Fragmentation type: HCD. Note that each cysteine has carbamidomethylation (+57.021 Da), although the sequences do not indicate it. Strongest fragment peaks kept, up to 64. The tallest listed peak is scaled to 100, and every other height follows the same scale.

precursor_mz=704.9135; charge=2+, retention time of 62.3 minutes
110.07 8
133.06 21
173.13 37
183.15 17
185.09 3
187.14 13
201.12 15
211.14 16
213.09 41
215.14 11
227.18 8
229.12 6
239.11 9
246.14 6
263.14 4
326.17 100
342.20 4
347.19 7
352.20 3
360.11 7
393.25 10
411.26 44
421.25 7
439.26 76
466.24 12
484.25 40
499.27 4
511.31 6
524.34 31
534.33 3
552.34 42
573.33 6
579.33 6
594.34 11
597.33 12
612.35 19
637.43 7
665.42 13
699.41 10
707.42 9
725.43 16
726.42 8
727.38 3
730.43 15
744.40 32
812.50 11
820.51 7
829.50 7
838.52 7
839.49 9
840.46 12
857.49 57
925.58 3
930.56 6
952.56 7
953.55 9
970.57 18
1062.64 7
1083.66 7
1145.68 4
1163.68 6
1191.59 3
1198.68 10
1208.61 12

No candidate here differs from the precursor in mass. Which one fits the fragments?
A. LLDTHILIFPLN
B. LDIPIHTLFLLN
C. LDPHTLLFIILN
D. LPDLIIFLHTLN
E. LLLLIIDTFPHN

(D)

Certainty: confident, 99%
Identified fragments: 133.06 (y1), 246.14 (y2), 347.19 (y3), 484.25 (y4), 597.33 (y5), 744.40 (y6), 857.49 (y7), 970.57 (y8), 1083.66 (y9), 1198.68 (y10), 211.14 (b2), 326.17 (b3), 439.26 (b4), 552.34 (b5), 665.42 (b6), 812.50 (b7), 925.58 (b8), 1062.64 (b9), 1163.68 (b10), 229.12 (y2-NH3), 466.24 (y4-H2O), 579.33 (y5-H2O), 727.38 (y6-NH3), 840.46 (y7-NH3), 952.56 (y8-H2O), 953.55 (y8-NH3), 421.25 (b4-H2O), 534.33 (b5-H2O), 1145.68 (b10-H2O), 183.15 (a2), 411.26 (a4), 524.34 (a5), 185.09 (internal-PD-CO), 187.14 (internal-TL-CO), 213.09 (internal-PD), 215.14 (internal-TL), 227.18 (internal-LI), 239.11 (internal-HT), 342.20 (internal-DLI), 352.20 (internal-LHT), 499.27 (internal-FLHT), 511.31 (internal-IFLH), 699.41 (internal-PDLIIF), 110.07 (immonium H)